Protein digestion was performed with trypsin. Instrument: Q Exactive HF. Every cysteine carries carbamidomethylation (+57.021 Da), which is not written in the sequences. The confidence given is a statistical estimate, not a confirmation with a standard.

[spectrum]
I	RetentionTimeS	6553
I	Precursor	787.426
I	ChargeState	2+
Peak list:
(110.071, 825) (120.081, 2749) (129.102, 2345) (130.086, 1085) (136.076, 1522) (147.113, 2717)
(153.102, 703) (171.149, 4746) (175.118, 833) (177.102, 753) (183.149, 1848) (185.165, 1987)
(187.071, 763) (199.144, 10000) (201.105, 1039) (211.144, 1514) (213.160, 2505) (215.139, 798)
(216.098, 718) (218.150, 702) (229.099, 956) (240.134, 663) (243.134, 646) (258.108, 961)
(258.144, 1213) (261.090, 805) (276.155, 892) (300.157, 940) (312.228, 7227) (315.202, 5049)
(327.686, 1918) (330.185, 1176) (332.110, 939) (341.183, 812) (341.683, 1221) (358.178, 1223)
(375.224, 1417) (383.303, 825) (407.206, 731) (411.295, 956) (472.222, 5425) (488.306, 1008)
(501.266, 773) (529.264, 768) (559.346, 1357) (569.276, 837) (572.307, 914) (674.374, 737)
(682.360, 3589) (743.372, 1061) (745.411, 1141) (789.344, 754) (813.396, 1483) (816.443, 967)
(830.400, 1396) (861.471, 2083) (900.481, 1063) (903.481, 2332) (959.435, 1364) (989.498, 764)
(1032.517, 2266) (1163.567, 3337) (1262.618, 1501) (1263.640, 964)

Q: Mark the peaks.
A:
- y1, 147.113
- y2, 276.155
- y3, 375.224
- y4, 488.306
- y5, 559.346
- y6, 674.374
- y7, 745.411
- y8, 816.443
- y9, 903.481
- y10, 1032.517
- y11, 1163.567
- y12, 1262.618
- b2, 199.144
- b3, 312.228
- b4, 411.295
- b9, 900.481
- y1-H2O, 129.102
- y1-NH3, 130.086
- y2-H2O, 258.144
- a2, 171.149
- a4, 383.303
- internal VL-CO, 185.165
- internal AD, 187.071
- internal VL, 213.160
- internal AAD, 258.108
- internal ME, 261.090
- internal DAL, 300.157

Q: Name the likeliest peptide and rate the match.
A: VVLVMESAADALVEK (prob. 0.99)

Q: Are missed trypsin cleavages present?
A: There are none.

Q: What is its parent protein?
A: NADP-dependent glyceraldehyde-3-phosphate dehydrogenase (ALDH11A2, I1MT35), residues 304 to 318.

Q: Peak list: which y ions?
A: y1, y2, y3, y4, y5, y6, y7, y8, y9, y10, y11 and y12.

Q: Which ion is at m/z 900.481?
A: That's b9 at m/z 900.481, in other words the first 9 residues (VVLVMESAA), charge 1+.